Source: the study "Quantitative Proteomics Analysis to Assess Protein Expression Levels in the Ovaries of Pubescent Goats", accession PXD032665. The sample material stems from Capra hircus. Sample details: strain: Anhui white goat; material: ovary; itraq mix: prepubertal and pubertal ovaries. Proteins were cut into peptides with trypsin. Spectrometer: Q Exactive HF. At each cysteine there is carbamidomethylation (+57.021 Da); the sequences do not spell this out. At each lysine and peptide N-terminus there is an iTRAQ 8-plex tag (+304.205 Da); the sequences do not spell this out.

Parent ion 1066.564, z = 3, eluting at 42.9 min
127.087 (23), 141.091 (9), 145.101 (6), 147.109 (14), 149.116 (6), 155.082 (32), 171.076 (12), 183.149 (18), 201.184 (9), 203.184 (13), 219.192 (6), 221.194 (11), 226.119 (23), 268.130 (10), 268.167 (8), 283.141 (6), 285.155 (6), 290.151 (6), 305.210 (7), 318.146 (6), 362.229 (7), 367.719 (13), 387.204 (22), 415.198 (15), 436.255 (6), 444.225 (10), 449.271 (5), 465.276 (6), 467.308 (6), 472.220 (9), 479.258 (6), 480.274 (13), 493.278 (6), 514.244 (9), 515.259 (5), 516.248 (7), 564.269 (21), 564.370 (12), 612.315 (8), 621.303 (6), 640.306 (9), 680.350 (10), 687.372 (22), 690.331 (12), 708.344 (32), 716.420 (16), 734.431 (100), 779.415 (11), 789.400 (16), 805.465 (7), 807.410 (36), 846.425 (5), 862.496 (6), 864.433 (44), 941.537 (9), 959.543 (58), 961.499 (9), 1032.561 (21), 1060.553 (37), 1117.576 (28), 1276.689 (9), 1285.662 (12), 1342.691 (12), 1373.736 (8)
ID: GSDGSVGPVGPAGPIGSAGPP[+15.9949]GFPGAP[+15.9949]GP[+15.9949]K 70%
Precursor neutral mass: 3196.670 Da
Fragment annotation: y4 (734.431), y7 (959.543), b7 (864.433), b9 (1060.553), b6 (807.410), b5 (708.344), internal GP (155.082), b10 (1117.576), internal GPA (226.119), internal GP-CO (127.087), y11^2+ (687.372), a9 (1032.561), b6-H2O (789.400), y4-H2O (716.420), internal PP[+15.9949]GF (415.198), y4^2+ (367.719), y7^2+ (480.274), b5-H2O (690.331), y2 (564.370), internal P[+15.9949]G (171.076), b12 (1285.662), b13 (1342.691), a6 (779.415), internal GPP[+15.9949] (268.130), a5 (680.350), b8 (961.499), internal P[+15.9949]GFPG (472.220), y10 (1276.689), y11 (1373.736), internal GPI (268.167), cleaved tag (305.210), y5 (805.465), b1 (362.229), internal PAGPIG (493.278), internal PVGPAG (479.258), internal GPAG (283.141), y6 (862.496), internal P[+15.9949]GF (318.146), internal PAGPI (436.255), b4 (621.303), b2 (449.271), b7-H2O (846.425)